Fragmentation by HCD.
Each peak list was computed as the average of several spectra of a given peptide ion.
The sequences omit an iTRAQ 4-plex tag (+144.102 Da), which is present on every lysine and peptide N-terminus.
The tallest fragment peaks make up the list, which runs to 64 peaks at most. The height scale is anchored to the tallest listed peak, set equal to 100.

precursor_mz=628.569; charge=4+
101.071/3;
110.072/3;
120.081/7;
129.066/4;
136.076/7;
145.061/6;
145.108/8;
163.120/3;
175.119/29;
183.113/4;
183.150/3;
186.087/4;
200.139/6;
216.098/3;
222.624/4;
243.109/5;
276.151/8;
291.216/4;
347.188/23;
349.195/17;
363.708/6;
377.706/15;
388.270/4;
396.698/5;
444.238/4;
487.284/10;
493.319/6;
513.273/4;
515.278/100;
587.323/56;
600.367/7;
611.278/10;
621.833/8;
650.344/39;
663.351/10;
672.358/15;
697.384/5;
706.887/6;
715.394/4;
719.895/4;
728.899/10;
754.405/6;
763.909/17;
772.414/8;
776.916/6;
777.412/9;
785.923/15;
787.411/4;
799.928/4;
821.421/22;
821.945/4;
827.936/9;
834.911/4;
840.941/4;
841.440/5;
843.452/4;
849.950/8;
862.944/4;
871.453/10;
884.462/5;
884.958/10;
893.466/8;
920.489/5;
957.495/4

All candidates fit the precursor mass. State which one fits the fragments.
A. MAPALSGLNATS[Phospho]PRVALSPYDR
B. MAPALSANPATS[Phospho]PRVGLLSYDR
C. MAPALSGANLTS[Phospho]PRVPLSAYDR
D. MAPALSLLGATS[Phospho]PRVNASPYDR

MAPALSGANLTS[Phospho]PRVPLSAYDR, labeled C. b and y ions matched to peaks: 10 for A, 6 for B, 14 for C and 6 for D.

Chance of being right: 0.99
Peak identities: GA-CO internal (101.071), GA internal (129.066), imm(Y) (136.076), SG internal (145.061), tag ion (145.108), y1 (175.119), AN internal (186.087), SGA internal (216.098), GAN internal (243.109), b1 (276.151), b2 (347.188), b3 (444.238), a4 (487.284), b4 (515.278), y10 2+ (587.323), y5 (611.278), y11-H3PO4 2+ (621.833), y12-H3PO4 2+ (672.358), b6-H2O (697.384), b6 (715.394), y13-H3PO4 2+ (728.899), b7-H2O (754.405), b7 (772.414), y14-H3PO4 2+ (785.923), y7 (821.421), y14 2+ (834.911), b8 (843.452), y16-H3PO4 2+ (849.950), y17-H3PO4 2+ (893.466), y8 (920.489), b9 (957.495)